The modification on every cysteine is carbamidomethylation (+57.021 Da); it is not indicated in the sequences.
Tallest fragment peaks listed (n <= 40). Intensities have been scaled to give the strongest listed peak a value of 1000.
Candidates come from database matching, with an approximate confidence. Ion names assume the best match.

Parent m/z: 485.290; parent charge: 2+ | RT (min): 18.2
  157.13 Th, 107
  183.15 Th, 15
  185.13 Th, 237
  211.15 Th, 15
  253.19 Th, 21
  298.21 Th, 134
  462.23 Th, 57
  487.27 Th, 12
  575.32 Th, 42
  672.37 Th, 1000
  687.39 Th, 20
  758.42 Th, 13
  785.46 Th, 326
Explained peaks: y(4) (462.23), y(5) +I (575.32), y(6) +P (672.37), y(7) +L (785.46), b(2) +AI (185.13), b(3) +L (298.21), a(2) (157.13), internal-LP-CO (183.15), internal-LP (211.15)
Best candidate: AILPITEGR
Certainty: 0.99
Other contenders: none in contention
PTMs: none
Theoretical neutral mass: 968.5655 Da
Matched intensity: 97%
Bonds covered: 4 of 8
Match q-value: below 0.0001

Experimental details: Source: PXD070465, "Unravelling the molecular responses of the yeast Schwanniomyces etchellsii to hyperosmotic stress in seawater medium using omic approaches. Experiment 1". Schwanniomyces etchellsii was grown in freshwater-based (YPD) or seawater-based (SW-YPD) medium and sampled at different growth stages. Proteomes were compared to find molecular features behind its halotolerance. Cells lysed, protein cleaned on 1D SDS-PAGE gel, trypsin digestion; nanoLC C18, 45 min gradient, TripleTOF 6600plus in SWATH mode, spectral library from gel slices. Recorded for this sample: organism: Schwanniomyces etchellsii; strain: CECT 11406; material: yeast cells. Digestion was done with trypsin. Run on TripleTOF 6600+.